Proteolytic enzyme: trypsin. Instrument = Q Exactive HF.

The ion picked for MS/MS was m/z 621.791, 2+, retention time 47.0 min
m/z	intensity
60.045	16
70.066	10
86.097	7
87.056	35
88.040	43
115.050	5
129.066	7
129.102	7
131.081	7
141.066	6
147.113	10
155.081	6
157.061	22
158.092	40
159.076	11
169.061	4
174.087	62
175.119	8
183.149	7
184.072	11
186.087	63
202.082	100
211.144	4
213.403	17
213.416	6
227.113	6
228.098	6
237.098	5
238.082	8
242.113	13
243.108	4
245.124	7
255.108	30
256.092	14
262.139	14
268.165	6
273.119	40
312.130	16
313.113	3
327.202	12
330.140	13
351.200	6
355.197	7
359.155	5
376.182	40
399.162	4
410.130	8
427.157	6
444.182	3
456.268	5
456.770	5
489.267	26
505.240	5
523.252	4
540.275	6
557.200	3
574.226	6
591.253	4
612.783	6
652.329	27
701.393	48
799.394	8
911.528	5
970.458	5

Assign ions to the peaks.
| m/z | ion |
|---|---|
| 60.045 | Imm-S |
| 86.097 | Imm-L/I |
| 87.056 | a1 |
| 88.040 | Imm-D |
| 129.066 | internal-AG |
| 129.102 | y1-H2O |
| 131.081 | internal-SA-CO |
| 141.066 | internal-SA-H2O |
| 147.113 | y1 |
| 159.076 | internal-SA |
| 174.087 | a2 |
| 184.072 | b2-H2O |
| 202.082 | b2 |
| 243.108 | internal-AGN |
| 245.124 | a3 |
| 255.108 | b3-H2O |
| 256.092 | b3-NH3 |
| 262.139 | y2 |
| 273.119 | b3 |
| 312.130 | b4-H2O |
| 313.113 | b4-NH3 |
| 330.140 | b4 |
| 359.155 | y3-NH3 |
| 376.182 | y3 |
| 427.157 | b5-NH3 |
| 444.182 | b5 |
| 489.267 | y4 |
| 574.226 | b6-NH3 |
| 591.253 | b6 |
| 612.783 | p-H2O++ |
| 652.329 | y5 |
| 799.394 | y6 |
| 970.458 | y8 |

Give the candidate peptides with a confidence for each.
NSAGNFYINDK (prob. 99%)

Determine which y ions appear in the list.
y1, y2, y3, y4, y5, y6 and y8.

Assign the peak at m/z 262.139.
The ion y2 accounts for m/z 262.139: the last 2 residues (DK), charge 1+.

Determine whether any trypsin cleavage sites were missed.
Count: 0.

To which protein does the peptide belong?
Multifunctional fusion protein (CNAG_05602, J9W469), residues 481 to 491.